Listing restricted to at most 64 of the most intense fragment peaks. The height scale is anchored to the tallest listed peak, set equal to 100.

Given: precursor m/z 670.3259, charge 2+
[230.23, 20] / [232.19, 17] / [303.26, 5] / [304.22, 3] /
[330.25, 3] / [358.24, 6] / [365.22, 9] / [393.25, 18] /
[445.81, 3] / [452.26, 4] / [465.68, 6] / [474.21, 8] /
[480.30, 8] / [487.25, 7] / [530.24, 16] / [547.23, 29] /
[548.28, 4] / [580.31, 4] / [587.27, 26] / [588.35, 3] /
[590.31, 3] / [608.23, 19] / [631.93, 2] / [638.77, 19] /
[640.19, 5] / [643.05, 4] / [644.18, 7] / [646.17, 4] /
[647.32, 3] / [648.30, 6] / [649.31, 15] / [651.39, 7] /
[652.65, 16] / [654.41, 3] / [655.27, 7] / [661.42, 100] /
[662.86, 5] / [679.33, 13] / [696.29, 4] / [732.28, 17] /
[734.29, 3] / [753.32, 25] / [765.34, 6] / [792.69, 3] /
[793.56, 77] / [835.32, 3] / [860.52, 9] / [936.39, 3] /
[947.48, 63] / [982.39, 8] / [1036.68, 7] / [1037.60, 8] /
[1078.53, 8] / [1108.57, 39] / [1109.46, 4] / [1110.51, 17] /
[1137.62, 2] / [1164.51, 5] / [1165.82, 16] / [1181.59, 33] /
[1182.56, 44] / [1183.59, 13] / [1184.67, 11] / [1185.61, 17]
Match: [TMT6plex]-QGGDFTTGDGR, probability 0.99
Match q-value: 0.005; Taxon: Paratrimastix pyriformis; Residues the ladder does not order: G2-D4, G8-D9
Assigned peaks: y2 (232.19), y7 (753.32), y10 (982.39), b1 (358.24), b4 (587.27), b5 (734.29), b6 (835.32), b7 (936.39), b9 (1108.57), b10 (1165.82), y5-18 (487.25), a10 (1137.62), prec-18^2 (661.42), b9+i (1109.46)

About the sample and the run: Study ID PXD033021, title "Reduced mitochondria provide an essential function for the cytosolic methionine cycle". The sample was obtained from Paratrimastix pyriformis. Experimental condition: material: cells; tmt channels: differential centrifugation subcellular fractions (LOPIT). The sample was digested using trypsin. Tandem mass spectra were obtained on Orbitrap Fusion by means of CID fragmentation. Fragments were measured at unit resolution, so match them within 0.5 m/z.